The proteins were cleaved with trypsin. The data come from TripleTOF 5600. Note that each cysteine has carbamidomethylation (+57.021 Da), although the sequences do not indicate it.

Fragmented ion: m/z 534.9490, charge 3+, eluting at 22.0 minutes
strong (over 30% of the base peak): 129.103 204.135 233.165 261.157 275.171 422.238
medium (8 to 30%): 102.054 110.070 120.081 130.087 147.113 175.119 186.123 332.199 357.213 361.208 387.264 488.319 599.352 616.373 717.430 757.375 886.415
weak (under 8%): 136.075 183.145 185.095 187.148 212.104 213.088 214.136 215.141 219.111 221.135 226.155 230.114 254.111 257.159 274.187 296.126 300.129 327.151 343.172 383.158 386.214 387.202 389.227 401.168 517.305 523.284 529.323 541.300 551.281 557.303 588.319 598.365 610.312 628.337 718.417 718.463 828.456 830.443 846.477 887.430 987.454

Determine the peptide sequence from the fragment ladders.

From precursor m/z 534.9490 and charge 3+, the neutral mass comes to 1601.825 Da.

Stepping through the y ions from the C-terminus, beginning from water plus a proton (19.018):
y1 175.119: +156.101 = R
y2 274.187: +99.068 = V
y3 387.264: +113.077 = L/I
y4 488.319: +101.055 = T
y5 616.373: +128.054 = Q
y6 717.430: +101.057 = T
y7 846.477: +129.047 = E
Step from the final y ion to the whole peptide (MH+): 756.36 = a gap, not read here

b series (read from the N-terminus; start 1.007, a proton):
b? 357.213: +356.206 = a gap, not read here
b? 541.300: +184.087 = tentatively P + S, order unknown
b? 628.337: +87.037 = S
b? 757.375: +129.038 = E
b? 886.415: +129.040 = E
b? 987.454: +101.039 = T

Combined: [356.206][184.087]SEETQTLVR. These steps give only the mass of each gap. L stands for leucine or isoleucine, which have the same mass.

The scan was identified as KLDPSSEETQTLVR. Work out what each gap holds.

356.206 = KLD (calculated 356.206)
184.087 = PS (calculated 184.085)
Calculated mass 1601.826 Da; observed 1601.825 Da.

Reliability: high, 99%
Fragment annotation:
102.054,immonium E
175.119,y1
257.159,y2-NH3
274.187,y2
357.213,b3
387.264,y3
401.168,internal-PSSE
488.319,y4
523.284,b5-H2O
541.300,b5
598.365,y5-H2O
599.352,y5-NH3
610.312,b6-H2O
616.373,y5
628.337,b6
717.430,y6
757.375,b7
828.456,y7-H2O
846.477,y7
886.415,b8
987.454,b9